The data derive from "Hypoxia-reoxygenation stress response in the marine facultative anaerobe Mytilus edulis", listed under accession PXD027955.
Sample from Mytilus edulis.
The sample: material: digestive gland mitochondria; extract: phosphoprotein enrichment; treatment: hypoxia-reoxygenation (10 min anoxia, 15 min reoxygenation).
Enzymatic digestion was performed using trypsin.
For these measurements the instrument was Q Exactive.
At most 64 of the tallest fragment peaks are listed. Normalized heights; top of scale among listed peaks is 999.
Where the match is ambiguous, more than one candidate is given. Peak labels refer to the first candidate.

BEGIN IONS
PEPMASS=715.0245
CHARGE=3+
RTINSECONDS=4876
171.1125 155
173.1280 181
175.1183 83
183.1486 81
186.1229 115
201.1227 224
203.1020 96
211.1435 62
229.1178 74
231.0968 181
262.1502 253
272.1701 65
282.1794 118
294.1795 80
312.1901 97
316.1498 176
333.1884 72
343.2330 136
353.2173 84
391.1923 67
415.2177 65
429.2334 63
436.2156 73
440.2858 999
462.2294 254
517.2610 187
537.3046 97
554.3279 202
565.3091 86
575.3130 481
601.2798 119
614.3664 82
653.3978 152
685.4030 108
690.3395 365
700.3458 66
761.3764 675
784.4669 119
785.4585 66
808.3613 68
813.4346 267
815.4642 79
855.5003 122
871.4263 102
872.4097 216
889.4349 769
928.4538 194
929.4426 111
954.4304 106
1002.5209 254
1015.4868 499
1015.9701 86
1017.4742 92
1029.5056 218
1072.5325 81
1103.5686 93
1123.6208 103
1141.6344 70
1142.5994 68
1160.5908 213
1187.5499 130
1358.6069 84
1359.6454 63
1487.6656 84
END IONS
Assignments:
a2: 173.1280
b2: 201.1227
internal-PPV: 294.1795
internal-SID: 316.1498
y3: 343.2330
internal-SIDV: 415.2177
b4: 429.2334
y4: 440.2858
y5-17: 537.3046
y5: 554.3279
y6: 653.3978
y7: 813.4346
y8: 928.4538
y9: 1015.4868
b9: 1029.5056
y13: 1487.6656
Plausible peptides:
  ISIDVKEDEVSDC[Carbamidomethyl]VNPPVK 99%
Mods: carbamidomethylation on C13 | Formula: C91H151N23O34S | Taxon: Mytilus edulis | Measured neutral mass: 2142.052 Da | Specificity: one end was not made by the enzyme | Stretches of unproven order: I1-S2, I3-D4, V5-K6, E7-E9, P17-K19